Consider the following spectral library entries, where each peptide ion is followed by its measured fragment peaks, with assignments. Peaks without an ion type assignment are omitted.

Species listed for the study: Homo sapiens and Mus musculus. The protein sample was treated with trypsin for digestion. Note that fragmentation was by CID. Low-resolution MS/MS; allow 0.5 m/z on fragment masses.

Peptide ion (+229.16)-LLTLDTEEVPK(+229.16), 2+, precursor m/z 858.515
343.2 8 b1
473.2 100 y2
474.2 12 y2 iso1
557.4 12 b3
572.3 14 y3
670.2 8 b4
701.4 12 y4
785.3 58 b5
786.3 20 b5 iso1
931.4 30 y6
932.2 19 y6 iso1
1015.3 14 b7
1046.3 13 y7
1144.4 36 b8
1243.4 45 b9
1244.4 36 b9 iso1
1260.5 10 y9
Confidence: 99%

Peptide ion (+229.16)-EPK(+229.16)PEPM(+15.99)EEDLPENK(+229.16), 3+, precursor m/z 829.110
407.3 13 b3^2
520.1 50 b5^2
619.4 12 y3
706.8 15 b8^2
716.3 100 y4
717.4 18 y4 iso1
813.6 13 b3
885.6 66 b11^2
1064.0 39 y14^2
Confidence: 99%

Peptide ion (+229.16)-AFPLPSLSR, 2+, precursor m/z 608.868
301.1 34 b1
420.2 21 a2
448.1 53 b2
449.1 11 b2 iso1
542.1 18 y5-NH3
559.1 20 y5
560.2 8 y5 iso1
599.7 45 precursor-H2O^2
658.2 47 b4
752.3 8 y7-NH3
769.4 100 y7
770.5 21 y7 iso1
842.3 13 b6
843.4 7 b6 iso1
916.4 36 y8
917.5 21 y8 iso1
1042.4 12 b8
Confidence: 95%